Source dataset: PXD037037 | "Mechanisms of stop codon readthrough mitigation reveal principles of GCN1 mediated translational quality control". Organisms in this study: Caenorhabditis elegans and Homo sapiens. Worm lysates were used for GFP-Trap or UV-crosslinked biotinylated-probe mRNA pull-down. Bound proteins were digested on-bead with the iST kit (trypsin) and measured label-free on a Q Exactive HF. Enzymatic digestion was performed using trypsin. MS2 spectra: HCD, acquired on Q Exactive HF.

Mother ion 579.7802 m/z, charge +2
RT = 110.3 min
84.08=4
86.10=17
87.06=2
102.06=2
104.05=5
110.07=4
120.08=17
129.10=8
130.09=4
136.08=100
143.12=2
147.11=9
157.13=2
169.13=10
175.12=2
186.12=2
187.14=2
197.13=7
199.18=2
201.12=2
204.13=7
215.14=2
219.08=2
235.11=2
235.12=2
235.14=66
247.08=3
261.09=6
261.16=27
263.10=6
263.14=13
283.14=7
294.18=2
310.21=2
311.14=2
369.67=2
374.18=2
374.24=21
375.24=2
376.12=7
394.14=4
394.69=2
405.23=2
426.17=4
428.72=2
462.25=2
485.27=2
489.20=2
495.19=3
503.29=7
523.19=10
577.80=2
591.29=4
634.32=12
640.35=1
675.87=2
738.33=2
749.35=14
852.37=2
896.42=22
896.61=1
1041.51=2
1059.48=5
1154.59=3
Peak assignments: 136.08 immonium Y, 235.14 a2, 261.16 y3, 896.42 y8, 374.24 y4, 86.10 immonium L/I, 120.08 immonium F, 749.35 y7, 263.14 b2, 634.32 y6, 523.19 int FDME, 147.11 y1, 129.10 y1-H2O, 283.14 int YF-CO, 503.29 y5, 376.12 int DME, 204.13 y2, 261.09 int ME, 263.10 int FD, 104.05 immonium M, 1059.48 y9, 394.14 int FDM, 426.17 int YFD, 84.08 immonium K-NH3, 130.09 y1-NH3, 247.08 int DM, 485.27 y5-H2O, 219.08 int DM-CO, 186.12 y2-H2O, 102.06 immonium E, 311.14 int YF, 489.20 int DMEI
Shortlist:
* VYFDMEIGGK - near certain
Share of listed intensity explained: 84% | Cleavages seen: 9 of 9 | Protein match: Peptidyl-prolyl cis-trans isomerase 5 (cyn-5, P52013) | Position in protein: 31-40 | Organism: Caenorhabditis elegans | Order not shown by the fragments: none